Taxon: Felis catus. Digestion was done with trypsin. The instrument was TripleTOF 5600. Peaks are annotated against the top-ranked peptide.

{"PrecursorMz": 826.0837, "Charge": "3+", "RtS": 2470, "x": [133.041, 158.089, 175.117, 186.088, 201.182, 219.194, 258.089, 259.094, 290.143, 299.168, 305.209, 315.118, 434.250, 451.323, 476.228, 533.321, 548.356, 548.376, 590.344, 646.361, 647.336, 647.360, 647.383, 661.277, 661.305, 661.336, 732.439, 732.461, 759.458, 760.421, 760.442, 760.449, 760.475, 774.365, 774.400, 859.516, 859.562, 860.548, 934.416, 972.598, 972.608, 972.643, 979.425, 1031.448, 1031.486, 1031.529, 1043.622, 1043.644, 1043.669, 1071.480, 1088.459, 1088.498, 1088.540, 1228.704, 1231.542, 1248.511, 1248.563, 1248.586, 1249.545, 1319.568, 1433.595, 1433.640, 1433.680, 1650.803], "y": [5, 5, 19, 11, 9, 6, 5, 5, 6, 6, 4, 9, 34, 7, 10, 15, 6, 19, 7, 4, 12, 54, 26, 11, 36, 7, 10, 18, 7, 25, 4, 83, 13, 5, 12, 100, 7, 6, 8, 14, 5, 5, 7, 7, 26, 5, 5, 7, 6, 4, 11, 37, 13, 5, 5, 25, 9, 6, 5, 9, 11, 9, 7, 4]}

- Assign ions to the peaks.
  * 175.117 = y1+
* 290.143 = y2+
* 476.228 = y3+
* 661.305 = y5+
* 774.400 = y6+
* 934.416 = y7+
* 1031.486 = y8+
* 1088.498 = y9+
* 1248.511 = y10+
* 1319.568 = y11+
* 1433.595 = y12+
* 434.250 = b1+
* 533.321 = b2+
* 590.344 = b3+
* 647.360 = b4+
* 760.449 = b5+
* 859.516 = b6+
* 972.598 = b7+
* 1043.644 = b8+
* 1228.704 = b10+
* 1071.480 = y9-NH3+
* 186.088 = internal-AN
* 258.089 = internal-PC(+57.02)
* 299.168 = internal-LAN
* 133.041 = imm(C(cam))
* 305.209 = intact tag

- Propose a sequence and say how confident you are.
  (+304.21)-EVGGIVLANAC(+57.02)GPC(+57.02)IGQWDR, probability 99%

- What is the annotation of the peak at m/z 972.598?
  m/z: 972.598 | Ion: b7+ | Description: the first 7 residues (EVGGIVL), charge 1+

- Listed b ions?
  b1, b2, b3, b4, b5, b6, b7, b8 and b10.

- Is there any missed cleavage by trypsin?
  There are none.